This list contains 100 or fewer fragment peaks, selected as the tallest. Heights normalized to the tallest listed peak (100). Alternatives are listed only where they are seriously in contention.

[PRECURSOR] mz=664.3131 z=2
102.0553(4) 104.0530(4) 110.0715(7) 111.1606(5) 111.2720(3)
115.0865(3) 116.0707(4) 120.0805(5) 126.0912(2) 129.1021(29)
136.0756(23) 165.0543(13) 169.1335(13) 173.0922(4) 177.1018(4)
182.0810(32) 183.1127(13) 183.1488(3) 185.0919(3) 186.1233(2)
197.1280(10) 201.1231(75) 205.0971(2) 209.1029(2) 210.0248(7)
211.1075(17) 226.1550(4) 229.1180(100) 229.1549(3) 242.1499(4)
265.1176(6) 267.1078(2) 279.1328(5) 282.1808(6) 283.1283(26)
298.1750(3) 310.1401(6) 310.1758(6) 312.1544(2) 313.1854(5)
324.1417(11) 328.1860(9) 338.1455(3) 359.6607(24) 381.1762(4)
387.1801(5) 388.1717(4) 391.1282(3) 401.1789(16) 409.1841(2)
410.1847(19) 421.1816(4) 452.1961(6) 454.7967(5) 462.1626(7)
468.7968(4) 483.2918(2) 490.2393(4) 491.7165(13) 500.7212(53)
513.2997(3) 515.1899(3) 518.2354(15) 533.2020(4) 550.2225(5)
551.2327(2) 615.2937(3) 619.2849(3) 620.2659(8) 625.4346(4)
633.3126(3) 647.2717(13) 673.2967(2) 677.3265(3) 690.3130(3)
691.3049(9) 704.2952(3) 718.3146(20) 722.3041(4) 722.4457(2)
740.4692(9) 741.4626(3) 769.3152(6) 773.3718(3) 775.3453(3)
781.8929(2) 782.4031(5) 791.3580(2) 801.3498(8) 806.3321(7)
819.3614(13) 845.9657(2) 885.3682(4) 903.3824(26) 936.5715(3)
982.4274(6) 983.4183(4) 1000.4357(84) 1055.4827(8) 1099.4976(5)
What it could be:
#1 EVVPPN(+0.98)AHEATY (secure, 99%)
PTMs: deamidation on N6
Calculated monoisotopic mass: 1326.6092 Da
Precursor mass error: +1.8 ppm
Protein match: Pleckstrin homology domain-containing family B member 1 (PLEKHB1, Q9UF11)
Residues the ladder does not order: E1-V2, H8-A10
What each peak is: 182.0810 -> y1+ +Y | 283.1283 -> y2+ +T | 620.2659 -> y5+ +HEA | 691.3049 -> y6+ +A | 806.3321 -> y7+ +N(+0.98) | 903.3824 -> y8+ +P | 452.1961 -> y8++ | 1000.4357 -> y9+ +P | 500.7212 -> y9++ | 1099.4976 -> y10+ +V | 229.1180 -> b2+ +EV | 328.1860 -> b3+ +V | 265.1176 -> y2-H2O+ | 673.2967 -> y6-H2O+ | 885.3682 -> y8-H2O+ | 982.4274 -> y9-H2O+ | 491.7165 -> y9-H2O++ | 211.1075 -> b2-H2O+ | 310.1758 -> b3-H2O+ | 102.0553 -> a1+ | 201.1231 -> a2+ | 169.1335 -> VP-CO internal | 173.0922 -> AT internal | 197.1280 -> VP internal | 209.1029 -> AH internal | 267.1078 -> HE internal | 310.1401 -> PPN(+0.98) internal | 338.1455 -> AHE internal | 381.1762 -> PPN(+0.98)A internal | 409.1841 -> AHEA internal | 421.1816 -> PN(+0.98)AH internal | 518.2354 -> PPN(+0.98)AH internal | 550.2225 -> PN(+0.98)AHE internal | 110.0715 -> immonium H | 136.0756 -> immonium Y

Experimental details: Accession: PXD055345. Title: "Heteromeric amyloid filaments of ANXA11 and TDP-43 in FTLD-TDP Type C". The sample was obtained from Homo sapiens. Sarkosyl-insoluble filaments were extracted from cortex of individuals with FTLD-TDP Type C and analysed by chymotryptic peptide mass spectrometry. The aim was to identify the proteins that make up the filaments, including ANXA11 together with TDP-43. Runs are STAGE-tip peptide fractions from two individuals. Experimental condition: material: prefrontal cortex, sarkosyl-insoluble filament extract; clinical group: FTLD-TDP type C; extract: sarkosyl-insoluble, chymotrypsin digest; fraction: 1. The protease here was chymotrypsin. Run on Q Exactive Plus, fragmented with HCD.